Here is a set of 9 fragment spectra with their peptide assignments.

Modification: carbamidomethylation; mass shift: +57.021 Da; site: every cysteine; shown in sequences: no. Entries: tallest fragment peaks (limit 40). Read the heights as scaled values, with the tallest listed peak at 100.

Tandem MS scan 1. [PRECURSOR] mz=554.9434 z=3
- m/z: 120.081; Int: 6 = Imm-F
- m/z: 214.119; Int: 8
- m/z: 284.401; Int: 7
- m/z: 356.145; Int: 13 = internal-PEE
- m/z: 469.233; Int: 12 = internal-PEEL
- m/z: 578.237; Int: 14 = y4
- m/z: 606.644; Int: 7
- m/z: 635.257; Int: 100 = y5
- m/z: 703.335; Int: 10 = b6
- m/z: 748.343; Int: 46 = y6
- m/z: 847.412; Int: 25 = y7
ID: FSPEELIVLGECNR
Confidence: 90%

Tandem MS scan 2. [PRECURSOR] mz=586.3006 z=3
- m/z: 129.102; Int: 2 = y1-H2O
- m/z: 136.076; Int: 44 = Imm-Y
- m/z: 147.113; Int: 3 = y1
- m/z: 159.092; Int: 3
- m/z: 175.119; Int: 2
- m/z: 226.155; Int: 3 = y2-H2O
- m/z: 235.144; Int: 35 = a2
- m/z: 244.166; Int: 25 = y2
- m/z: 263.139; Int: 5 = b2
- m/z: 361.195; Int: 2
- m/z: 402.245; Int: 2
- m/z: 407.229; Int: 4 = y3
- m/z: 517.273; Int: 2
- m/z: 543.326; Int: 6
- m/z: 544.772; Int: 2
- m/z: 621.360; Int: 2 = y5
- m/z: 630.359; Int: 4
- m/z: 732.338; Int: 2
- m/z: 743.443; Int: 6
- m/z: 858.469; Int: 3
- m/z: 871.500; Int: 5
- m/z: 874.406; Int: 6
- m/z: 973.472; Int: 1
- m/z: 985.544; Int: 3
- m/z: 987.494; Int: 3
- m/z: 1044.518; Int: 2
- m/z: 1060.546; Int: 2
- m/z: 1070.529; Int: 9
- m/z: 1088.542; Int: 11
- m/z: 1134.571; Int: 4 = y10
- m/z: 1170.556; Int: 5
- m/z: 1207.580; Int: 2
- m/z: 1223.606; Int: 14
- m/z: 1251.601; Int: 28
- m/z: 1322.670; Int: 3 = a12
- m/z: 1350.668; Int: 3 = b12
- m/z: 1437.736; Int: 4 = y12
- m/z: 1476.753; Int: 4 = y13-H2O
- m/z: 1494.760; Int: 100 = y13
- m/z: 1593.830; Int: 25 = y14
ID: YVGFRPEGTELTYPK
Confidence: 99%

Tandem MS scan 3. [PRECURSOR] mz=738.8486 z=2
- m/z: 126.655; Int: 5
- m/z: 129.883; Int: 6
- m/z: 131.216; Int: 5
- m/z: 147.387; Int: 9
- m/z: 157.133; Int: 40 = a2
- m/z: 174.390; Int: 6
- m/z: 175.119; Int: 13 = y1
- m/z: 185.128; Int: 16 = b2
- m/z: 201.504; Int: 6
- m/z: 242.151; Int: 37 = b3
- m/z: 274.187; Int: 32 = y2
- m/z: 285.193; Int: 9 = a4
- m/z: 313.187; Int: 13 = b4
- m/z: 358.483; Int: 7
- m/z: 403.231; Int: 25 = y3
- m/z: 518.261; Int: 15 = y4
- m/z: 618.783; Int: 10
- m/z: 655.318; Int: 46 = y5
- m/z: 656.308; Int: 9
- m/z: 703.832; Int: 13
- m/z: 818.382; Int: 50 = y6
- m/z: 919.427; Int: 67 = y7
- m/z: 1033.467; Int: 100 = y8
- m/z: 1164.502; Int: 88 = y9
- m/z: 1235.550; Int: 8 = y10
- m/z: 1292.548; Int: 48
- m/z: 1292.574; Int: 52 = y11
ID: ALGAMNTYHDEVR
Confidence: 99%

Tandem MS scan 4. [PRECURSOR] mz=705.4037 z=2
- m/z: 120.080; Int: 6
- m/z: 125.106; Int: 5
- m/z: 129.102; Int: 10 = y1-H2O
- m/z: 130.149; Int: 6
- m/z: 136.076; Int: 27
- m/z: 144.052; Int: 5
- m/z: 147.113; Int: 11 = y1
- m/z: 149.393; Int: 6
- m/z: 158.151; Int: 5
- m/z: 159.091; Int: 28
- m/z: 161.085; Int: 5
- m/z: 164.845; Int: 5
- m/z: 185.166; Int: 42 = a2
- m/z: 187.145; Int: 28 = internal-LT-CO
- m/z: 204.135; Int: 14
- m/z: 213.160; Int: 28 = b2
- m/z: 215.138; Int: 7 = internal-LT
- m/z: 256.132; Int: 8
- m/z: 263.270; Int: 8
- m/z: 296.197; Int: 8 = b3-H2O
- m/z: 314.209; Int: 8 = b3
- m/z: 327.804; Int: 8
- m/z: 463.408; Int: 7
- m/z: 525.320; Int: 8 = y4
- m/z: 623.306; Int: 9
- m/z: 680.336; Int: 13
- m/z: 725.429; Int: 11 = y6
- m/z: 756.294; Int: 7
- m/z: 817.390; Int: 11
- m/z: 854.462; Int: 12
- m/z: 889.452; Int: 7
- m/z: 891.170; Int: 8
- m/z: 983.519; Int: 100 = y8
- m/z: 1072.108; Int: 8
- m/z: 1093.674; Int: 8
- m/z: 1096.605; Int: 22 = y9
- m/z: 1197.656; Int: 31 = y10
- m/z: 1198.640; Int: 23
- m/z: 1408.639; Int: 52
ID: VLTIEESLHLQK
Confidence: 99%

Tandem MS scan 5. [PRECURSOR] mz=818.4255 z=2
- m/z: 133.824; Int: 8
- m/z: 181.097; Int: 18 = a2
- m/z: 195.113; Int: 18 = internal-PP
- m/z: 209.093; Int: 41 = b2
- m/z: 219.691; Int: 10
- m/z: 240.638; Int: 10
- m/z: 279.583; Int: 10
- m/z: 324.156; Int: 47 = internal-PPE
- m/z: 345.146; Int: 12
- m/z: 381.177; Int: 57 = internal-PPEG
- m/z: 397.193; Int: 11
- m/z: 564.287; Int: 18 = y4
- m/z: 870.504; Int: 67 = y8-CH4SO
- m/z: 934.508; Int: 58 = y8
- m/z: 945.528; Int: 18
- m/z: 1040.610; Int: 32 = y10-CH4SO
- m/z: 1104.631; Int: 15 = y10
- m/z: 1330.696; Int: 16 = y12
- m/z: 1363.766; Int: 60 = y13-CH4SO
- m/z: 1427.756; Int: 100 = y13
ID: [Gln->pyro-Glu]-QPPPEGLGSLIEM[Oxidation]LR
Confidence: 90%

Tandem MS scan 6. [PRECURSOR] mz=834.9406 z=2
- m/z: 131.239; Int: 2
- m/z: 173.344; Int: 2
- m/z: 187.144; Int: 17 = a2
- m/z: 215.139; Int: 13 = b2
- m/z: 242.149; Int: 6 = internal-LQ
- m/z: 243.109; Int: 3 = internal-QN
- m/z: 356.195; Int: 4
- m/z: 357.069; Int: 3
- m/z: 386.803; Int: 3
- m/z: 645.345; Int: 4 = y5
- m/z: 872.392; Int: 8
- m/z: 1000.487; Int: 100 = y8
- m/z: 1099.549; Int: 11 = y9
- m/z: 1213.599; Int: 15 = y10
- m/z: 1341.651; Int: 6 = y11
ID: TILQNVPEEMRPNK
Confidence: 90%

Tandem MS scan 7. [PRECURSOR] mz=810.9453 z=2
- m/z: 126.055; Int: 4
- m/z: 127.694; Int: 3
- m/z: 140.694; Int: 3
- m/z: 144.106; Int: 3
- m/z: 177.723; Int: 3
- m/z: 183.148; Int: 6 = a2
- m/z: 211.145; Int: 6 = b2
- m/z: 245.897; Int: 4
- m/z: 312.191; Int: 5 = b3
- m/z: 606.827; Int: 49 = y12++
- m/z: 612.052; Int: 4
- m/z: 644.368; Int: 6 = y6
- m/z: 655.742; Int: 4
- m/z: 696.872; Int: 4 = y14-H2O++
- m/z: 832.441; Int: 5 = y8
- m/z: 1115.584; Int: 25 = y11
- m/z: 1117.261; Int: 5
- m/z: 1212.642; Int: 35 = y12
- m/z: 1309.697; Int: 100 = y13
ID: LPTPPPSVSTPLEASK
Confidence: 90%

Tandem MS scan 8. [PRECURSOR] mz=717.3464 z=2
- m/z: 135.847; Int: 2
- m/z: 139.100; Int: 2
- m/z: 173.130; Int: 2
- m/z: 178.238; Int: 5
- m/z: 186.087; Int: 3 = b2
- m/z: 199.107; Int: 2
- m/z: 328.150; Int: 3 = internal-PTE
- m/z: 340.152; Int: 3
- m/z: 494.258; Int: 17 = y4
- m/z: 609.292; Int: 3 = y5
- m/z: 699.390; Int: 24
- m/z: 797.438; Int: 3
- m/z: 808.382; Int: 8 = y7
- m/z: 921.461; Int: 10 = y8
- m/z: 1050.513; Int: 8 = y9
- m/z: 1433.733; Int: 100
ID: ANPTELAQDPSYK
Confidence: 99%

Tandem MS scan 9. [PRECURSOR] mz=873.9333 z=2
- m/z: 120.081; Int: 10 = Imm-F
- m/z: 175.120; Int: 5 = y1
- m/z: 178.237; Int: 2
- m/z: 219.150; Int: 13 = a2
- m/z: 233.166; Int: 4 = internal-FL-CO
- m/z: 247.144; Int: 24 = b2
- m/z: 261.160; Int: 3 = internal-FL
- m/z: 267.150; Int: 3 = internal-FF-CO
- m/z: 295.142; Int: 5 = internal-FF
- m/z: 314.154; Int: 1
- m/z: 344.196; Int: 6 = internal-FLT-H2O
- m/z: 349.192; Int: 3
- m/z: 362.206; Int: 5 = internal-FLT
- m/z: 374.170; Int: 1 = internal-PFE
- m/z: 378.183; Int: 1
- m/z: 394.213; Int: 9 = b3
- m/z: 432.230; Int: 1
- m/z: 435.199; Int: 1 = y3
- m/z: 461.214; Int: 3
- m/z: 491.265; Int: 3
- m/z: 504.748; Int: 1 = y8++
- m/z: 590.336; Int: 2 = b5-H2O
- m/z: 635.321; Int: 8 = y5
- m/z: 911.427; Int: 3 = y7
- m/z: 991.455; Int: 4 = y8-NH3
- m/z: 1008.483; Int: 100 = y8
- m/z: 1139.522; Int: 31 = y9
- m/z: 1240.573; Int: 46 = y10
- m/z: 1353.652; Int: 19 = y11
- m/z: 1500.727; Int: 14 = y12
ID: VFFLTMPFESIMER
Confidence: 99%

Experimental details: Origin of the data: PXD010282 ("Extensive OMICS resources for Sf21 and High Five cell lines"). The study covers Spodoptera frugiperda and Trichoplusia ni. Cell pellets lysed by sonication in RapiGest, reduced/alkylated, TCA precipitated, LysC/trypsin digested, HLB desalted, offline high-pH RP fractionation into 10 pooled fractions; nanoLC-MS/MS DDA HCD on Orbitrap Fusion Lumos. Proteolysis was carried out with trypsin. These are deconvoluted peaks, so an ion of higher charge, the precursor included, can appear at its 1+ m/z.